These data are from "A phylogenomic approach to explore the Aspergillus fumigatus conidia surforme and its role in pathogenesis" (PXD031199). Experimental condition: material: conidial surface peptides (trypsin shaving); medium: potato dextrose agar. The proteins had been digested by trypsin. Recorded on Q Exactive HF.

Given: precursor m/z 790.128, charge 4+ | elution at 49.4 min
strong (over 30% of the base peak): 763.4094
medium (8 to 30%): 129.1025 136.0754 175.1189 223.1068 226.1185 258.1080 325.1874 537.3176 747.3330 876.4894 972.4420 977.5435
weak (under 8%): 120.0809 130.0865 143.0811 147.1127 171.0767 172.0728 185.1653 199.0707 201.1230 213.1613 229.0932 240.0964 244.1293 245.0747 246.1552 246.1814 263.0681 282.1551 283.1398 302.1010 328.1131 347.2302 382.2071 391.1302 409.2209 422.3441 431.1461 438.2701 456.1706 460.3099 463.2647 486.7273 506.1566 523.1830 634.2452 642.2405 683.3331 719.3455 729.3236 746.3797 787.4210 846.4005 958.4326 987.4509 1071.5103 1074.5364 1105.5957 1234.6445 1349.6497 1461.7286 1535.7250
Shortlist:
#1 M(+15.99)DQDKLPQVISTSYGEDEQTIPEKYAR (99%)
PTMs: oxidation on M1; Formula: C135H213N35O50S; Calculated monoisotopic mass: 3156.4921 Da; Observed mass: 3156.483 Da; Stretches of unproven order: M1-D2, P7-Q8, S11-Y14, G15-E16, P22-E23
Annotation: 136.0754 is imm Y; 175.1189 is y1; 185.1653 is int VI-CO; 199.0707 is b2-CH4SO; 201.1230 is int IS; 213.1613 is int VI; 226.1185 is int PQ; 240.0964 is int EQ-H2O; 244.1293 is int DK; 245.0747 is int ED; 246.1552 is y2; 258.1080 is int EQ; 263.0681 is b2; 325.1874 is int PQV; 382.2071 is y6 2+; 391.1302 is b3; 409.2209 is y3; 438.2701 is int LPQV; 486.7273 is b8 2+; 506.1566 is b4; 537.3176 is y4; 634.2452 is b5; 683.3331 is b6-CH4SO; 729.3236 is b6-H2O; 746.3797 is y6-NH3; 747.3330 is b6; 763.4094 is y6; 876.4894 is y7; 972.4420 is b8; 977.5435 is y8; 987.4509 is y17 2+; 1071.5103 is b9; 1105.5957 is y9; 1234.6445 is y10; 1349.6497 is y11; 1535.7250 is y13